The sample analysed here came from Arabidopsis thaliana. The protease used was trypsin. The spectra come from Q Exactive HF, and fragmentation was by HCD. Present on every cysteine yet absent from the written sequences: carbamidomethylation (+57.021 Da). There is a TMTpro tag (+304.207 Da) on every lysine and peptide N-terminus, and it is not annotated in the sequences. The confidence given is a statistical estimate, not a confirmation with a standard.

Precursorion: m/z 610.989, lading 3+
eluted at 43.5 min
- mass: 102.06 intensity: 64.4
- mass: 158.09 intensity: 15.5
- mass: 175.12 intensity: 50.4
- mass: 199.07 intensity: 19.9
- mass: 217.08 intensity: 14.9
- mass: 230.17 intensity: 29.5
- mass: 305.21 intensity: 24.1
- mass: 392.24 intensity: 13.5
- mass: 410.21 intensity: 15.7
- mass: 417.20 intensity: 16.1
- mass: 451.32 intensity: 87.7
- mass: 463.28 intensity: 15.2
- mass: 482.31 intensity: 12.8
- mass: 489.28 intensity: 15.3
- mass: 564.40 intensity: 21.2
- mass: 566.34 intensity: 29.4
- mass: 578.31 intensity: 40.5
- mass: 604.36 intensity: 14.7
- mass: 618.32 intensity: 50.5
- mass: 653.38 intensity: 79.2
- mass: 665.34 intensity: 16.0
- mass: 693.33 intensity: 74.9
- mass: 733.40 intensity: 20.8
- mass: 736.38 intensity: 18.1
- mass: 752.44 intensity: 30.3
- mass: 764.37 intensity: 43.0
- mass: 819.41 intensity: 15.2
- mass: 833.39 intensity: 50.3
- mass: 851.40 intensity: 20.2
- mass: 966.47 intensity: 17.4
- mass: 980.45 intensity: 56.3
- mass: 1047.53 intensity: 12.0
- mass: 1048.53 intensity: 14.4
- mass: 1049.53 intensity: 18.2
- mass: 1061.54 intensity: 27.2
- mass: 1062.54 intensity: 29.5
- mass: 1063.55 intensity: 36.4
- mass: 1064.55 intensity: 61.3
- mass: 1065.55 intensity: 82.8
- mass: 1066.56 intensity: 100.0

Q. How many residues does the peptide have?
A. A total of 12 residues.

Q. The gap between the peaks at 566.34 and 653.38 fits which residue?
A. Difference 87.04, in line with serine (S) (residue mass 87.03).

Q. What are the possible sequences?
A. SADDASEVVSDK
Est. probability: 99%

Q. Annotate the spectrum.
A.
102.06 immonium E
199.07 int SE-H2O
217.08 int SE
305.21 cleaved tag
392.24 b1
451.32 y1
463.28 b2
566.34 y2
578.31 b3
618.32 y9-H2O++
653.38 y3
665.34 a4
693.33 b4
736.38 a5
752.44 y4
764.37 b5
833.39 b6-H2O
851.40 b6
980.45 b7

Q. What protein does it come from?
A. Protein disulfide isomerase-like 1-1 (PDIL1-1, Q9XI01), residues 149 to 160 (other genes whose proteins hold it: 3).